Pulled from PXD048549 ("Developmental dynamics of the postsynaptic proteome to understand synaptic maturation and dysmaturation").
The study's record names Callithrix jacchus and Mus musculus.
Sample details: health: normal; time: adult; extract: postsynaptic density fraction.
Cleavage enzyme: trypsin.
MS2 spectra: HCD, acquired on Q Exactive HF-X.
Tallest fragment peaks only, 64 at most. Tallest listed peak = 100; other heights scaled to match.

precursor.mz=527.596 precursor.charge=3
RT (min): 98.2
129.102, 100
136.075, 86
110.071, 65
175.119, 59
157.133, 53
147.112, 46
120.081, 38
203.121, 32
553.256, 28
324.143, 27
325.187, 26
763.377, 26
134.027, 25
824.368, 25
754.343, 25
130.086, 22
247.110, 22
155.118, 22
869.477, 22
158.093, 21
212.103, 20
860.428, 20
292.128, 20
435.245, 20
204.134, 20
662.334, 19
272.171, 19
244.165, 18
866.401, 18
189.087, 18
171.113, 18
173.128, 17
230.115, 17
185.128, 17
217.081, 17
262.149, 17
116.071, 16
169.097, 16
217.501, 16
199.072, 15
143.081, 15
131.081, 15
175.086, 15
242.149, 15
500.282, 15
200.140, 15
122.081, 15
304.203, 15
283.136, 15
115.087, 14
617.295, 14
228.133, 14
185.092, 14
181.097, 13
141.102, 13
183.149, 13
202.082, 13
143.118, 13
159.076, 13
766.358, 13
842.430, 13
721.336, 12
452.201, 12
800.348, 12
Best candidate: WHQTPAPTDTEAVK
Confidence: high, 99%
Modifications: none
Formula: C70H105N19O23
Theoretical neutral mass: 1579.7631 Da
Matched intensity: 24%
From protein: Dystonin (DST, F6XJZ9)
Taxon: Callithrix jacchus
Neutral mass: 1579.766 Da
Matched peaks:
110.071,H immonium
129.102,y1-H2O
130.086,y1-NH3
147.112,y1
324.143,b2
452.201,b3
662.334,y6
721.336,b6
763.377,y7
860.428,y8